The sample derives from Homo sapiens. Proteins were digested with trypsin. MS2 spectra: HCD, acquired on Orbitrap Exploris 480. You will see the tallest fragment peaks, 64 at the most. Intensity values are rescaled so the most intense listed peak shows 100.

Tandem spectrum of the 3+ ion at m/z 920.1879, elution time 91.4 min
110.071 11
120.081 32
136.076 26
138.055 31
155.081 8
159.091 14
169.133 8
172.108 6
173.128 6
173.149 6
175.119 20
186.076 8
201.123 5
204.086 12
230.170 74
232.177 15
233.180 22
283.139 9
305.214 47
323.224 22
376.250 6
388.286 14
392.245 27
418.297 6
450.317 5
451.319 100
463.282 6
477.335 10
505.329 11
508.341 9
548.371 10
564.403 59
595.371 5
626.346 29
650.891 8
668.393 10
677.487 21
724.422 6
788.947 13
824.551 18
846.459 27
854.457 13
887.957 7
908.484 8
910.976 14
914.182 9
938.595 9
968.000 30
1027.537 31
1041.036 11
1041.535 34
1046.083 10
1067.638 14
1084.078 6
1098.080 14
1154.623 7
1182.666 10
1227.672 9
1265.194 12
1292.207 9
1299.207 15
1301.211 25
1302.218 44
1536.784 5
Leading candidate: [+304.2071]-SIYGE[+14.0157]K[+304.2071]FEDENFILK[+304.2071]
Confidence: 0.70
Close rivals: [+304.2071]-SIYGEK[+304.2071]FE[+14.0157]DENFILK[+304.2071] (0.15); anything else (0.15)
From protein: Peptidyl-prolyl cis-trans isomerase A (PPIA, P62937); Organism: Homo sapiens; Measured neutral mass: 2757.542 Da
Annotation for the first candidate: 451.319 is y1; 564.403 is y2; 677.487 is y3; 824.551 is y4; 938.595 is y5; 1067.638 is y6; 1182.666 is y7; 1046.083 is y12^2; 392.245 is b1; 505.329 is b2; 668.393 is b3; 650.891 is b6^2; 724.422 is b7^2; 788.947 is b8^2; 846.459 is b9^2; 910.976 is b10^2; 968.000 is b11^2; 1041.535 is b12^2; 1098.080 is b13^2; 1154.623 is b14^2; 477.335 is a2; 914.182 is prec-H2O^3; 120.081 is imm F; 136.076 is imm Y; 305.214 is whole tag